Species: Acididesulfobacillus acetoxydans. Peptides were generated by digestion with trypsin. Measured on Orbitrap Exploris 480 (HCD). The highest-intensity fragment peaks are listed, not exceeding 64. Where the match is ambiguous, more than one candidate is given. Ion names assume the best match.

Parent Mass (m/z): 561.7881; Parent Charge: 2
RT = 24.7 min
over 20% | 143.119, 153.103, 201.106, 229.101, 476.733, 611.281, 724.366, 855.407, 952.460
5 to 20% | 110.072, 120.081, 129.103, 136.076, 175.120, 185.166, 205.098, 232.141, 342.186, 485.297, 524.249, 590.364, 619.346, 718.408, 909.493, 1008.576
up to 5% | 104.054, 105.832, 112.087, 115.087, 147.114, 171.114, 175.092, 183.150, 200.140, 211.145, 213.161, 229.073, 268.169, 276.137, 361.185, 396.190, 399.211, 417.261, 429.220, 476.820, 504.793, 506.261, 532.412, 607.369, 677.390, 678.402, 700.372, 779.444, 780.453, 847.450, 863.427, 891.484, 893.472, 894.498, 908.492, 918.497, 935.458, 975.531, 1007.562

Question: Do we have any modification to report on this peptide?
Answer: Negative.

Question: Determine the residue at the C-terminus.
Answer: Arginine, symbol R.

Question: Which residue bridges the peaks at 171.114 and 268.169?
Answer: The gap comes to 97.055. The residue that fits is proline (P), residue mass 97.053.

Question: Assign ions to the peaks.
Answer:
immonium M: 104.054
immonium R-NH3: 112.087
immonium Y: 136.076
a2: 143.119
b2-H2O: 153.103
b2: 171.114
y1: 175.120
IP-CO internal: 183.150
PM-CO internal: 201.106
IP internal: 211.145
PM internal: 229.101
y2: 232.141
b3: 268.169
IPM internal: 342.186
y3: 361.185
b4: 399.211
PMIS internal: 429.220
y8^2: 476.733
y4: 524.249
y5: 611.281
y6: 724.366
y7: 855.407
y8: 952.460

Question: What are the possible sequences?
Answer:
#1 GIPMISYEGR (confidence 0.99)